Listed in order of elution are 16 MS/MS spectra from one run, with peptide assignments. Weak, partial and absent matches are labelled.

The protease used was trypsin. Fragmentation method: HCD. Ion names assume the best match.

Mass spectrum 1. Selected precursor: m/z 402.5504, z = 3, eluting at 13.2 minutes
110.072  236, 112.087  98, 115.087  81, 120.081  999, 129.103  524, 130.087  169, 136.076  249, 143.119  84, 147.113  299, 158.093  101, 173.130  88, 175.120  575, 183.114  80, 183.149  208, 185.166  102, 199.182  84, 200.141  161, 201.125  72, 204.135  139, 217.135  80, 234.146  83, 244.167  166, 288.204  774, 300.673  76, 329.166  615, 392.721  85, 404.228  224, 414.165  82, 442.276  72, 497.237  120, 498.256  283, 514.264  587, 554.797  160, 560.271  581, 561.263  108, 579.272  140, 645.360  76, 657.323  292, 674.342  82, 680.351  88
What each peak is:
175.12	y1
498.26	y10^2
554.80	y11^2
158.09	y1-NH3
680.35	y6-NH3
183.15	a2
112.09	immonium R-NH3
Possible identities:
* PLGSGPPGDRPR (prob. 45%)
* another sequence or form (prob. 55%)

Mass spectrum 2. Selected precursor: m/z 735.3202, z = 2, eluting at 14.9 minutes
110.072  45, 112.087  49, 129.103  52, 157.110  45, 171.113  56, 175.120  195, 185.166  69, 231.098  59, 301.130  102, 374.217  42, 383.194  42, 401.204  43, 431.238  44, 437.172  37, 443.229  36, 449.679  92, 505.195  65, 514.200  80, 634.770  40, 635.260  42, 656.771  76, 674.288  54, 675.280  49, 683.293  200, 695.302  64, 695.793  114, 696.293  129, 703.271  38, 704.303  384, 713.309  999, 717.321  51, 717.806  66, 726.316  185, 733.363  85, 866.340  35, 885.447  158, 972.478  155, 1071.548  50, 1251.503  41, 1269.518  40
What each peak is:
175.12	y1
374.22	y3
437.17	b4
703.27	b6
866.34	b7
157.11	y1-H2O
185.17	a2
675.28	a6
726.32	parent-H2O^2
110.07	immonium H
112.09	immonium R-NH3
Possible identities:
* IVGEEHYETAQR with a calcium ion in place of two protons (+37.947 Da); the site is not settled (prob. 40%)
* another sequence or form (prob. 60%)

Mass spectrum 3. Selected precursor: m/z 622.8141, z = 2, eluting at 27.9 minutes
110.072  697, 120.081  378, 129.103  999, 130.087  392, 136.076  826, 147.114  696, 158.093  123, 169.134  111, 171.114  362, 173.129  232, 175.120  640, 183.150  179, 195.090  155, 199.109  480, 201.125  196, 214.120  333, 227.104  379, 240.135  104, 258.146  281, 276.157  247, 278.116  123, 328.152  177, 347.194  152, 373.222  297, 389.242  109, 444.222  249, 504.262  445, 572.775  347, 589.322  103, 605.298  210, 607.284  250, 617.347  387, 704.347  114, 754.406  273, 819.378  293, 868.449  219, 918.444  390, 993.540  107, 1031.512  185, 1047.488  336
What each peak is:
175.12	y1
373.22	y3
504.26	y4
617.35	y5
754.41	y6
868.45	y7
1031.51	y8
214.12	b2
158.09	y1-NH3
110.07	immonium H
136.08	immonium Y
Possible identities:
* VNYNHIMPTR (prob. 99%)

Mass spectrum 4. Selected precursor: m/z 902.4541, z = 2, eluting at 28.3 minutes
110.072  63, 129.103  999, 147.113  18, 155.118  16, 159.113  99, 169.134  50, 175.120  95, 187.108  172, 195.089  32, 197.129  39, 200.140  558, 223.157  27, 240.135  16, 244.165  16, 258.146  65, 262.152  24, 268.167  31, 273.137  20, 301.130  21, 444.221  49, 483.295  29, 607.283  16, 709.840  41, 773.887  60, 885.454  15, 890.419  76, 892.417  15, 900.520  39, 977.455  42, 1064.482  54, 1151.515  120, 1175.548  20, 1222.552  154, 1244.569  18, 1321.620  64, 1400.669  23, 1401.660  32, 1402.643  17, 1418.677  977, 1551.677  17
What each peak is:
175.12	y1
444.22	y4
607.28	y5
890.42	y7
977.46	y8
1064.48	y9
1151.52	y10
1222.55	y11
1321.62	y12
1418.68	y13
709.84	y13^2
773.89	y14^2
258.15	b3
483.30	b5
1401.66	y13-NH3
240.14	b3-H2O
169.13	int. PV-CO
197.13	int. PV
268.17	int. PVA
Possible identities:
* TVGKPVASSSPWYGPDR (prob. 75%)
* another sequence or form (prob. 25%)

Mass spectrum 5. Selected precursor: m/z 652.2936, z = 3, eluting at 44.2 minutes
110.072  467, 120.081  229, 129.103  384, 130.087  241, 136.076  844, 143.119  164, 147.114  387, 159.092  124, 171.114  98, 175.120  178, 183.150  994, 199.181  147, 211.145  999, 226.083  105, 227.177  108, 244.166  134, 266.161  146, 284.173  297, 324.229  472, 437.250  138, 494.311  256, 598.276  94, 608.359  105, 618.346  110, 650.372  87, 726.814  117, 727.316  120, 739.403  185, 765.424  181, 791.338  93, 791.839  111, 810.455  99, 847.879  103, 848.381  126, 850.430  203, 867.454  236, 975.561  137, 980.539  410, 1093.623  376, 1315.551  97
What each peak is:
147.11	y1
1315.55	y11
726.81	y12^2
791.34	y13^2
847.88	y14^2
129.10	y1-H2O
130.09	y1-NH3
110.07	immonium H
136.08	immonium Y
159.09	immonium W
727.32	y12^2 M+1
791.84	y13^2 M+1
848.38	y14^2 M+1
Possible identities:
* YPIEHGIVSNWDDMEK, carrying a sodium ion in place of a proton (+21.982 Da) at an undetermined site (prob. 40%)
* another sequence or form (prob. 60%)

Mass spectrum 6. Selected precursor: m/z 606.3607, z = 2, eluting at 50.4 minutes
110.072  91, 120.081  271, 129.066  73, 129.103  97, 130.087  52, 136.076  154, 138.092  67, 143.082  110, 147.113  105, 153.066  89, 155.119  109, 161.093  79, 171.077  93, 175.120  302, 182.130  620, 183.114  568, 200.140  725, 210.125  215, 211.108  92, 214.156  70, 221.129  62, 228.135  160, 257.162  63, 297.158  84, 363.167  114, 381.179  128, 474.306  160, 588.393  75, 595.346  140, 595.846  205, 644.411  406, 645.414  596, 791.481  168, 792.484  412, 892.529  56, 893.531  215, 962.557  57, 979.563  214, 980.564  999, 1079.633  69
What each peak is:
147.11	y1
129.10	y1-H2O
130.09	y1-NH3
214.16	a2
110.07	immonium H
136.08	immonium Y
Possible identities:
* QIYLHSLPIK (prob. 25%)
* QIPAPFRARR (prob. 15%)
* another sequence or form (prob. 60%)
More than one sequence is compatible with the scan.

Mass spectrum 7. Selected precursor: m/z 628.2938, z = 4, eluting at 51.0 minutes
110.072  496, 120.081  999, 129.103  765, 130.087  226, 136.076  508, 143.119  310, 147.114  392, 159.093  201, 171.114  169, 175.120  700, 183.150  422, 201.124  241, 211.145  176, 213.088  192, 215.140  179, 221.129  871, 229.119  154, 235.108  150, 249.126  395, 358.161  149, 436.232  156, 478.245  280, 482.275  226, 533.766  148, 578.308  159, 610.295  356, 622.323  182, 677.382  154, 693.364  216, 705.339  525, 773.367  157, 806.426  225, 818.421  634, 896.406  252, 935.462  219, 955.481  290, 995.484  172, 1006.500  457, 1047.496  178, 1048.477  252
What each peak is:
175.12	y1
610.30	y9^2
896.41	y14^2
120.08	immonium F
159.09	immonium W
Possible identities:
* GGLDFTKDDENVNS(-18.01)QPFM(+15.99)RWR (prob. 15%)
* GGLDFTKDDENVNS(-18.01)QPFMRW(+15.99)R (prob. 5%)
* another sequence or form (prob. 80%)
Localization is not certain.

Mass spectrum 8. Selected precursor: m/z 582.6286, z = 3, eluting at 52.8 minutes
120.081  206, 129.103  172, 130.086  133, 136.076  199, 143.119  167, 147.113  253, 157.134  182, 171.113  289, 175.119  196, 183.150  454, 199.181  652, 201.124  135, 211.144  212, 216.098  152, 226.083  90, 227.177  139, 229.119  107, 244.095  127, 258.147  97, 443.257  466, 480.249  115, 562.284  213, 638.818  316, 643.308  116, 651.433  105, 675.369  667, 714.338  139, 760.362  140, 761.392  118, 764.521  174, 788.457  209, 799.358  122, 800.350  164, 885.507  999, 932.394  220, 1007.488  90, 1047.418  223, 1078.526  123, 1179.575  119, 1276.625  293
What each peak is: -
Possible identities: no confident match

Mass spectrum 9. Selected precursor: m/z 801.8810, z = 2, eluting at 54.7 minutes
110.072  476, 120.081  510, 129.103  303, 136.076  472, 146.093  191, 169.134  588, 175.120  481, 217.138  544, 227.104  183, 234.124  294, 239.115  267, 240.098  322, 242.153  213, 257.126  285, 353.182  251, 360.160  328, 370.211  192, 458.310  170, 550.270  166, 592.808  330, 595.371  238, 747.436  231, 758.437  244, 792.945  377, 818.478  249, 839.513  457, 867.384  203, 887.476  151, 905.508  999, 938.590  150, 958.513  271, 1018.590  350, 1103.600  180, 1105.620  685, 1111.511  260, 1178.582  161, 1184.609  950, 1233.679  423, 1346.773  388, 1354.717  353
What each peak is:
175.12	y1
1178.58	y10
234.12	a2
120.08	immonium F
136.08	immonium Y
Possible identities:
* NFYTNFQVDEIGR (prob. 40%)
* another sequence or form (prob. 60%)

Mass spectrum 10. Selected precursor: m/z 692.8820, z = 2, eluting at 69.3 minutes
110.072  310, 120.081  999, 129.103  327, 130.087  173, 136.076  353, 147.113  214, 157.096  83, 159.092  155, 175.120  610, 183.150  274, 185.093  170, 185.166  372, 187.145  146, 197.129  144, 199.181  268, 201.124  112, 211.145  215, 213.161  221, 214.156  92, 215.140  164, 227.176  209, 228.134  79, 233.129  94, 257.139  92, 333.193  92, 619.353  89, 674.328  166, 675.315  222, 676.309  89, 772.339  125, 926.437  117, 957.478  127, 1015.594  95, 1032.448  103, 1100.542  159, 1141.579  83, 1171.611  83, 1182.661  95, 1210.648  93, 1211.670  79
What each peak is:
147.11	y1
333.19	y2
957.48	y8
1171.61	y10
213.16	b2
129.10	y1-H2O
130.09	y1-NH3
185.17	a2
120.08	immonium F
136.08	immonium Y
159.09	immonium W
Possible identities:
* VITLSGIYGFWK isolated at M+1 (prob. 40%)
* another sequence or form (prob. 60%)

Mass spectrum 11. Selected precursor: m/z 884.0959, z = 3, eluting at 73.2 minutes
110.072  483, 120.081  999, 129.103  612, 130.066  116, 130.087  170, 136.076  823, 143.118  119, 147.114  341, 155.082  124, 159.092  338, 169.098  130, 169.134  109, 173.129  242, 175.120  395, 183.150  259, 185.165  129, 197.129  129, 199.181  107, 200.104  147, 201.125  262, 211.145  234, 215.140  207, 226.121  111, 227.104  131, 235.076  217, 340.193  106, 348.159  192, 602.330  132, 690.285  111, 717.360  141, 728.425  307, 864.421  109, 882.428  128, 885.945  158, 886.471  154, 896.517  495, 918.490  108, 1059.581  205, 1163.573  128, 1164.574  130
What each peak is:
147.11	y1
728.43	y6
896.52	y8
1059.58	y9
235.08	b2
348.16	b3
129.10	y1-H2O
130.09	y1-NH3
155.08	int. PG
169.10	int. PA
173.13	int. SI-CO
201.13	int. SI
227.10	int. PE
120.08	immonium F
136.08	immonium Y
Possible identities:
* M(+15.99)SIASFYNPGSDAVIYPAPELLEK with a sodium ion in place of a proton (+21.982 Da) (unlocalised) (prob. 20%)
* M(+15.99)SLASFYNPGSDAVIYPAPELLEK, carrying a sodium ion in place of a proton (+21.982 Da) at an undetermined site (prob. 20%)
* another sequence or form (prob. 60%)
Leucine and isoleucine cannot be told apart here.

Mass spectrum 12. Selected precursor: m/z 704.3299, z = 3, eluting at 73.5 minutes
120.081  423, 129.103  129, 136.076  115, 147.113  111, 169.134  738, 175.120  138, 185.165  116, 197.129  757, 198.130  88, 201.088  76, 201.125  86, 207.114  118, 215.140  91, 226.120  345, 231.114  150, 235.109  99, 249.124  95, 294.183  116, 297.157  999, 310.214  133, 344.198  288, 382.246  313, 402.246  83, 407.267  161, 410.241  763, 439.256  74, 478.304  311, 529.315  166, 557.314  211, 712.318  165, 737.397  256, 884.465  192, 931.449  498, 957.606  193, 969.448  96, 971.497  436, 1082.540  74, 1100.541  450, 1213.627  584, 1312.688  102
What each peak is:
147.11	y1
712.32	y6
129.10	y1-H2O
120.08	immonium F
136.08	immonium Y
Possible identities:
* QAFDEAIAELDT(-18.01)LGEESYK (prob. 10%)
* QAFD(-18.01)EAIAELDTLGEESYK (prob. 10%)
* QAFDEAIAELD(-18.01)TLGEESYK (prob. 10%)
* QAFDEAIAE(-18.01)LDTLGEESYK (prob. 5%)
* another sequence or form (prob. 65%)
Localization is not certain.

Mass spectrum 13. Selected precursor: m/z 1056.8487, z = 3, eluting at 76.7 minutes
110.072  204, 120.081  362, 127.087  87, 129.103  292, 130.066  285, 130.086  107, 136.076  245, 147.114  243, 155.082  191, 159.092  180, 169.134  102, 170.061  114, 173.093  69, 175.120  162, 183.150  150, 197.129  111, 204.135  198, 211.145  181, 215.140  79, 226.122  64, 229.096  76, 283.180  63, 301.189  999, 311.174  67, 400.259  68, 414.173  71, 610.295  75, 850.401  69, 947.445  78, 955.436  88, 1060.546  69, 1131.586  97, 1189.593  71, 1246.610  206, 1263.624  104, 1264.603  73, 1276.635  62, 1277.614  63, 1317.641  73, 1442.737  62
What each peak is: -
Possible identities: no confident match

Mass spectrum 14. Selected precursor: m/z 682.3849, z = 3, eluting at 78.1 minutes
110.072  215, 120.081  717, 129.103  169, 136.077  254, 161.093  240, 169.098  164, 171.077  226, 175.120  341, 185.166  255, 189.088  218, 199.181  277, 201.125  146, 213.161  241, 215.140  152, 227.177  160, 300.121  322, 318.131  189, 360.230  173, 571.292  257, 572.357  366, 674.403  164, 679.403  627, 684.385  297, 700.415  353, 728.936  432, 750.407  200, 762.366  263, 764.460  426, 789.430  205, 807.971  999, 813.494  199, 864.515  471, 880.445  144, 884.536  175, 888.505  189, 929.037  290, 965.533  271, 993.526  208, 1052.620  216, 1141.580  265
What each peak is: -
Possible identities: no peptide assigned

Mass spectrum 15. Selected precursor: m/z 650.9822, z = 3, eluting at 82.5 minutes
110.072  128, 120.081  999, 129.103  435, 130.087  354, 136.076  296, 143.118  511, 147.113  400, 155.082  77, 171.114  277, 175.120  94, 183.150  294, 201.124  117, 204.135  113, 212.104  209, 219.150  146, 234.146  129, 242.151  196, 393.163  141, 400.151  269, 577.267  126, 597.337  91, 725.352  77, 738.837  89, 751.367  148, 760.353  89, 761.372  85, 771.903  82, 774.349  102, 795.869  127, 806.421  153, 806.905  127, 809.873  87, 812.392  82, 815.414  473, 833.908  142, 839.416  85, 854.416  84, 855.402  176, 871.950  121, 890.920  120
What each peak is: -
Possible identities: no peptide assigned

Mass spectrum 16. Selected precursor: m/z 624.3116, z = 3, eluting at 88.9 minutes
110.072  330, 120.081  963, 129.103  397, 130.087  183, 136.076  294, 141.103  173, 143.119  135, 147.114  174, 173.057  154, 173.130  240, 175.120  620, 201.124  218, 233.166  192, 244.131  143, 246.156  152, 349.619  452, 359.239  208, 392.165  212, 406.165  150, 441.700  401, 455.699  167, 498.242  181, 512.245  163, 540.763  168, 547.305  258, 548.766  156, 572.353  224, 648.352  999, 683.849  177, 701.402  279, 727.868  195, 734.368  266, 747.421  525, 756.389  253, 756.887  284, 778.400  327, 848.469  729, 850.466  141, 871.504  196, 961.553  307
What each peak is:
175.12	y1
547.31	y4
648.35	y5
747.42	y6
848.47	y7
961.55	y8
173.06	b2
244.13	a3
Possible identities:
* DGVTATDLVLTVTQMLR and a calcium ion in place of two protons (+37.947 Da), position not fixed by the fragments (prob. 40%)
* another sequence or form (prob. 60%)